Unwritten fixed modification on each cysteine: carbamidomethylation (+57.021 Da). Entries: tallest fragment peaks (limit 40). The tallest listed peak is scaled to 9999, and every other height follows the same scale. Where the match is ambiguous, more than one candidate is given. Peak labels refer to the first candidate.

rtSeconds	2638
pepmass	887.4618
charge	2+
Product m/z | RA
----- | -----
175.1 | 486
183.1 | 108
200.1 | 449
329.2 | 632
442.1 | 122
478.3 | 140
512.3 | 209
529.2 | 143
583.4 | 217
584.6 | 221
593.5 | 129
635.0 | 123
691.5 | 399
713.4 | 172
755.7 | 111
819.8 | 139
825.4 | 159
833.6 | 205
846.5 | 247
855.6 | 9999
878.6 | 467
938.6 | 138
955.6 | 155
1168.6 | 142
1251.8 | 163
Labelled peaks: y1 175.1 | y6 713.4 | b2 200.1 | b3 329.2 | y4-17 512.3 | y5-17 583.4 | b2-17 183.1 | parent-18^2+ 878.6
Candidate: AQEIM[Oxidation]TELEIAPTRR - 99%
Modified residues: oxidation on M5
Molecular formula: C74H128N22O26S
Calculated mass: 1772.9091 Da
Precursor error: -0.0 ppm
Bond coverage: 4 of 14
From protein: Integration host factor (mIHF, A0QWS8)
Protein positions: 72-86
Organism: Mycolicibacterium smegmatis
Residues the ladder does not order: A1-Q2, I4-E9, I10-R14

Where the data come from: The sample is from Mycolicibacterium smegmatis. Sample details: material: whole cells; medium: Middlebrook 7H9; time: mid-exponential phase (OD600 0.8); genotype: nagA deletion mutant. The proteins underwent trypsin digestion. Analysis was carried out on Orbitrap Fusion. Fragment tolerance: 0.5 m/z.